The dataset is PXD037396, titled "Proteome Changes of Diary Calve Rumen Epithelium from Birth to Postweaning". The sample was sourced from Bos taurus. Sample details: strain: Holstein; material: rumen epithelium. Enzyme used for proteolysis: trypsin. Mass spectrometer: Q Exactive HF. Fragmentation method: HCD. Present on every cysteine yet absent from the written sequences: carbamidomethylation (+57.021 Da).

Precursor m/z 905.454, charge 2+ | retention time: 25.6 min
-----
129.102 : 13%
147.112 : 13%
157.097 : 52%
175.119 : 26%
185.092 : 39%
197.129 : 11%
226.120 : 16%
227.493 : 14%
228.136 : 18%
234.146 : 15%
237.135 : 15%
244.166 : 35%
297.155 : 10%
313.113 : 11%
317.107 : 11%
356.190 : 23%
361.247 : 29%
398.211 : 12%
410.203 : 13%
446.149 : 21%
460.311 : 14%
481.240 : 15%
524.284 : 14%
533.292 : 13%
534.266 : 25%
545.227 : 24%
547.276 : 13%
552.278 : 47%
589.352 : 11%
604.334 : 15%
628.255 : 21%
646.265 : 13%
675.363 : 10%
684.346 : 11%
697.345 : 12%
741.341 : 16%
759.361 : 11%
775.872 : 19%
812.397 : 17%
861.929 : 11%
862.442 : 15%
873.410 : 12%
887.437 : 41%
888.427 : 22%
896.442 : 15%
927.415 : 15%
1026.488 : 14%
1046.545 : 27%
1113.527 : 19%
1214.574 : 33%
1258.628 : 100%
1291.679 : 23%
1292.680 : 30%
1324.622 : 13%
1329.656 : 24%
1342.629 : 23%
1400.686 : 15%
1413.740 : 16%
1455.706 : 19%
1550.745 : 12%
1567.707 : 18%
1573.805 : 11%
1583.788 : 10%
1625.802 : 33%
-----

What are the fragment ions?
147.112 [y1+]; 234.146 [y2+]; 533.292 [y5+]; 604.334 [y6+]; 675.363 [y7+]; 1046.545 [y12+]; 1258.628 [y14+]; 1329.656 [y15+]; 1400.686 [y16+]; 1625.802 [y18+]; 861.929 [y19++]; 185.092 [b2+]; 410.203 [b4+]; 481.240 [b5+]; 552.278 [b6+]; 129.102 [y1-H2O+]; 534.266 [b6-H2O+]; 157.097 [a2+]; 524.284 [a6+]; 896.442 [parent-H2O++]; 228.136 [GVA internal]; 297.155 [PQA internal]

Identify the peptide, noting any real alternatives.
SPPQAAPN(+0.98)GGVASAAGLESK
Probability: 0.98